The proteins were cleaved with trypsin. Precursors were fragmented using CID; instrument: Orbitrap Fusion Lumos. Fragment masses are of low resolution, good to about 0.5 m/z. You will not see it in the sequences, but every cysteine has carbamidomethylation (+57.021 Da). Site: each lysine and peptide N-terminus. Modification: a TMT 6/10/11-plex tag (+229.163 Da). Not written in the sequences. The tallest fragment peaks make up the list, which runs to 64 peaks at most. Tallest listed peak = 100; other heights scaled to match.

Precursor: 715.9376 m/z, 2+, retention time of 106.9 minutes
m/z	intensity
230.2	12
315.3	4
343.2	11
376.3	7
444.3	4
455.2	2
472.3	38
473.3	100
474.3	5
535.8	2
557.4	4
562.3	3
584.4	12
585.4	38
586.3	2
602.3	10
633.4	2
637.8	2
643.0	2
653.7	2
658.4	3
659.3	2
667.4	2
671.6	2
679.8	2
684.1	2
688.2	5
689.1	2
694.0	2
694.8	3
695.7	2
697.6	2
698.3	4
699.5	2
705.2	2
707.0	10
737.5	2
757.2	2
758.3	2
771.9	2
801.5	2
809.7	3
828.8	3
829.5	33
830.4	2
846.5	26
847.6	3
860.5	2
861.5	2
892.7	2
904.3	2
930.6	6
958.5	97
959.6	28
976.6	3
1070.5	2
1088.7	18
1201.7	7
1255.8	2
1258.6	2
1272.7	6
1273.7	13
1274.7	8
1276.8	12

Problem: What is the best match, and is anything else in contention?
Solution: {"LEIMLEPK": "almost certain"}

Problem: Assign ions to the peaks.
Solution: a1 at 315.3, b1 at 343.2, y1 at 376.3, a2 at 444.3, b2 at 472.3, y2 at 473.3, y2 13C at 474.3, a3 at 557.4, y3-H2O at 584.4, b3 at 585.4, b3 13C at 586.3, y3 at 602.3, p-H2O(2+) at 707.0, a5 at 801.5, b5 at 829.5, b5 13C at 830.4, y5 at 846.5, y5 13C at 847.6, a6 at 930.6, b6 at 958.5, y6 at 959.6, y7 at 1088.7

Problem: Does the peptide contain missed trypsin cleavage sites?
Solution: No, none.

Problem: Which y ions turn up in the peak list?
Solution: y1, y2, y3, y5, y6 and y7.

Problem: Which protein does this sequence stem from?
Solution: Sodium-dependent neutral amino acid transporter B(0)AT2 (SLC6A15, Q9H2J7), residues 290 to 297.

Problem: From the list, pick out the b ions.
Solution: b1, b2, b3, b5 and b6.